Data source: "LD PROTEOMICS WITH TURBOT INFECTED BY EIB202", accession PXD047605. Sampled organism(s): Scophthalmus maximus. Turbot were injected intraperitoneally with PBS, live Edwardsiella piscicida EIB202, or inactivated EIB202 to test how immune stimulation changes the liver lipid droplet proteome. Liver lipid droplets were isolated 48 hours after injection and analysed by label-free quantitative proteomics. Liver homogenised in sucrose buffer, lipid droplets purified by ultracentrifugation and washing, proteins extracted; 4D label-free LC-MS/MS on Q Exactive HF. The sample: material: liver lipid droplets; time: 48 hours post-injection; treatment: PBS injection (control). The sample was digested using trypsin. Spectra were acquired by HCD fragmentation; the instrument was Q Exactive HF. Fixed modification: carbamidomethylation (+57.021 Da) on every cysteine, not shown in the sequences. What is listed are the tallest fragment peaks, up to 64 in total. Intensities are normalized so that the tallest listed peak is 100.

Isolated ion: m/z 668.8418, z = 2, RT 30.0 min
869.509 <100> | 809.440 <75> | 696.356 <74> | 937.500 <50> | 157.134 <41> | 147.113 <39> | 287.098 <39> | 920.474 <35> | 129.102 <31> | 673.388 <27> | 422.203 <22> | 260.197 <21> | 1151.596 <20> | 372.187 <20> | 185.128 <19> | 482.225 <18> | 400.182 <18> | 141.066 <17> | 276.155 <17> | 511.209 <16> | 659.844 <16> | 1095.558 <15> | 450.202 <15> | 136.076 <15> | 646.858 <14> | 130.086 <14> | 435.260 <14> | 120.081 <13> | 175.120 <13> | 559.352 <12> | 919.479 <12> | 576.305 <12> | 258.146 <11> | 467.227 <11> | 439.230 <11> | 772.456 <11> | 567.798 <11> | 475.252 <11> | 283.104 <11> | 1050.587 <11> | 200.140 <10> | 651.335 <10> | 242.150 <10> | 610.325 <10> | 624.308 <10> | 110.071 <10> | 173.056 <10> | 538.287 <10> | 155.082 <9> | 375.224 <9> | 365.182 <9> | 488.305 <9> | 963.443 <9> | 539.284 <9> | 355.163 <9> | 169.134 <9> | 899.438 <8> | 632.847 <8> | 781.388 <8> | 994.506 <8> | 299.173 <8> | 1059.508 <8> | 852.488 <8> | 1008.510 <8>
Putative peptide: GNDLQIGTYVEK
Estimated confidence: secure, 98%
Close rivals: none in contention
Modifications: none | Monoisotopic mass: 1335.6670 Da | Precursor mass error: +1.5 ppm | Explained intensity: 42% | Bond coverage: 8 of 11 | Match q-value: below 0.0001
Fragment matches: y1 at 147.113 | y2 at 276.155 | y3 at 375.224 | y4 at 538.287 | y6 at 696.356 | y7 at 809.440 | y8 at 937.500 | y9 at 1050.587 | b3 at 287.098 | b4 at 400.182 | y1-H2O at 129.102 | y1-NH3 at 130.086 | y2-H2O at 258.146 | y8-NH3 at 920.474 | b8-H2O at 781.388 | a4 at 372.187 | LQ internal at 242.150 | QIG internal at 299.173 | imm Y at 136.076